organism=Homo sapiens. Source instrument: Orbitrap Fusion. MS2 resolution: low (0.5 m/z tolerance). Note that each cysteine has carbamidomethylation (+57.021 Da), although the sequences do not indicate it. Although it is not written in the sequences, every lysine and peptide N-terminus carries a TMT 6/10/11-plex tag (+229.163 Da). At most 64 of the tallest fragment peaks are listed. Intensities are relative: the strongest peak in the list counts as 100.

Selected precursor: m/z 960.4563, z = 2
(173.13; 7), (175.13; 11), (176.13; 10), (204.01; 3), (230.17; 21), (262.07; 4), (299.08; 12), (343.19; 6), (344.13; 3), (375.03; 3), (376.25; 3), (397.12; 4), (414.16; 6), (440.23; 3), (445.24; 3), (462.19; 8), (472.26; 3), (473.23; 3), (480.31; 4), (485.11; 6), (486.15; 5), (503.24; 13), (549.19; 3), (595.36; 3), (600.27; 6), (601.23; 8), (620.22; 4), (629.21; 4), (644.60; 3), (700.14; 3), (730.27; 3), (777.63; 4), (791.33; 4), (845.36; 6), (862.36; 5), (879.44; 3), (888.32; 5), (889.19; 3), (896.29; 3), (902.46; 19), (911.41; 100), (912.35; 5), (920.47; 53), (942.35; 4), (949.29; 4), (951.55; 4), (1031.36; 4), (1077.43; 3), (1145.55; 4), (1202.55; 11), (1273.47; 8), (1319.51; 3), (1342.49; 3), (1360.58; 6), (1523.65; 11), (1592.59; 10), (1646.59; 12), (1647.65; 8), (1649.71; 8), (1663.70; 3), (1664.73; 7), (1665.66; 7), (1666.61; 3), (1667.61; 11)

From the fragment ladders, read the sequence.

The precursor m/z of 960.4563 at charge 2+ translates to a neutral mass of 1918.898 Da.

Here is the y series, read from the C-terminus and starting from water plus a proton (19.018):
y1 175.13: +156.11 = R
y2 262.07: +86.94 = S
y3 375.03: +112.96 = L/I
y4 503.24: +128.21 = Q
y? 1031.36: +528.12 = unidentified residues
y? 1145.55: +114.19 = N
y? 1202.55: +57.00 = G
y? 1273.47: +70.92 = A
y? 1360.58: +87.11 = S
y? 1523.65: +163.07 = Y
From the final y ion to the whole peptide (MH+): 396.26 = unidentified residues

So far the sequence reads <gap 396.26>YSAGN<gap 528.12>QLSR, with masses in place of the unread parts. L is written for L/I.

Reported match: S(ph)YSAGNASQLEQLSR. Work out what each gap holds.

- (tmt)-S(ph): calculated 396.161, observed 396.26
- ASQLE: calculated 528.254, observed 528.12
Peptide mass: 1918.899 Da (calculated).

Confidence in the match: very high, 99%
Explained peaks: 175.13 y(1); 262.07 y(2); 375.03 y(3); 397.12 b(1); 462.19 b(2)-98; 503.24 y(4); 549.19 b(3)-98; 620.22 b(4)-98; 629.21 b(3)-18; 700.14 b(4)-18; 791.33 b(6)-98; 862.36 b(7)-98; 911.41 p-98^2; 949.29 b(8)-98; 951.55 p-18^2; 1031.36 y(9); 1077.43 b(9)-98; 1145.55 y(10); 1202.55 y(11); 1273.47 y(12); 1319.51 b(11)-98; 1360.58 y(13); 1523.65 y(14)